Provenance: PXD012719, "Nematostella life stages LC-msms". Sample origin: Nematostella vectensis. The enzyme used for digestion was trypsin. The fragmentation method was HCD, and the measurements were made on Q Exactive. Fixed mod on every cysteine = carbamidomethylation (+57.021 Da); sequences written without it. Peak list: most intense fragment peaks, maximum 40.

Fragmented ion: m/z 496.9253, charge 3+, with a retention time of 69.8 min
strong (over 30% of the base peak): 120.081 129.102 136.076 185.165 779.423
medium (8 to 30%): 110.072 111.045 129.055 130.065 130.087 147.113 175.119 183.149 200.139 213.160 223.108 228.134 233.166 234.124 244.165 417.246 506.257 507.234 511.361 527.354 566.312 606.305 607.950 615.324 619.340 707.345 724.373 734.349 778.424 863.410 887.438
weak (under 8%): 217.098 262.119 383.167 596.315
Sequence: NFLNLYQQSHPK (confident, 99%)
Monoisotopic mass: 1487.7521 Da; Mass error: +1.3 ppm; Cleavages seen: 6 of 11; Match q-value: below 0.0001; Source protein: Uncharacterized protein (NEMVEDRAFT_v1g240817, A7RUP7); Organism: Nematostella vectensis; Stretches of unproven order: N1-F2, L3-L5, Q8-H10
Fragment matches:
Imm-H: 110.072
Imm-F: 120.081
y1-H2O: 129.102
y1-NH3: 130.087
Imm-Y: 136.076
y1: 147.113
internal LN-CO: 200.139
internal LN: 228.134
a2: 234.124
y2: 244.165
b2: 262.119
y5: 596.315
y6-NH3: 707.345
y6: 724.373
y7: 887.438